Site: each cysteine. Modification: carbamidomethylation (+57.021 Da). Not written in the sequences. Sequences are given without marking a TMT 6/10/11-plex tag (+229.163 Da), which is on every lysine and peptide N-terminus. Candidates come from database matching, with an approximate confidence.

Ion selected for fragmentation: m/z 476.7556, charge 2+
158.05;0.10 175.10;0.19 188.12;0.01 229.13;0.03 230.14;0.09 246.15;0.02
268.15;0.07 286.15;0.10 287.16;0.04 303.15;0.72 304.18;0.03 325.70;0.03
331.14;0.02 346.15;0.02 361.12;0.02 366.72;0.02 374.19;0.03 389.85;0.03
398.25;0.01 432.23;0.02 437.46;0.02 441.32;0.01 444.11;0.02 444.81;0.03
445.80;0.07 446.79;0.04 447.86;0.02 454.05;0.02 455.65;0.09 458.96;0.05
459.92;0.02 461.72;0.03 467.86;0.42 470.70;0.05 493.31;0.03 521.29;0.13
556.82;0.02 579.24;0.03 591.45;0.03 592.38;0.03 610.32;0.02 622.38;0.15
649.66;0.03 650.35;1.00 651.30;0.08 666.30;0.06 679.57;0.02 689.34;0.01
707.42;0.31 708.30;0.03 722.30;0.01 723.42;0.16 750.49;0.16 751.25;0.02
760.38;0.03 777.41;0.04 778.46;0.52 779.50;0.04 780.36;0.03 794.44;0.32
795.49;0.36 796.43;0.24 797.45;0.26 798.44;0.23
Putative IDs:
  GSFEGAR [firm, 99%]
Mods: only the fixed ones
Chemical formula: C38[13C]4H66N11[15N]O13
Bonds covered: 6 of 6
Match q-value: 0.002
Protein: C-type mannose receptor 2 (Mrc2, Q64449)
Position in protein: 1444-1450
Taxon: Mus musculus
Measured neutral mass: 951.497 Da
Order not fixed by the main ion series: none
What each peak is: 175.10 y(1) +R; 246.15 y(2) +A; 303.15 y(3) +G; 432.23 y(4) +E; 579.24 y(5) +F; 666.30 y(6) +S; 287.16 b(1) +G; 374.19 b(2) +S; 521.29 b(3) +F; 650.35 b(4) +E; 707.42 b(5) +G; 778.46 b(6) +A; 158.05 y(1)-17; 229.13 y(2)-17; 286.15 y(3)-17; 689.34 b(5)-18; 760.38 b(6)-18; 346.15 a(2); 493.31 a(3); 622.38 a(4); 467.86 p-18^2; 651.30 b(4) isotope; 708.30 b(5) isotope; 779.50 b(6) isotope

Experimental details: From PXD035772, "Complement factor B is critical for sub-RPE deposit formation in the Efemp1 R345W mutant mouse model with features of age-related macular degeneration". Sample source (organism): Mus musculus. Whole eyes minus lens; reduction, alkylation, ethanol-chloroform precipitation, trypsin digestion, TMT11 labelling, pooled, high-pH reversed-phase fractionation into 12 fractions, SPS-MS3 on Orbitrap Fusion Lumos. The digestion used trypsin. The fragmentation method was CID, and the measurements were made on Orbitrap Fusion Lumos. Expect fragment mass errors of up to 0.5 m/z.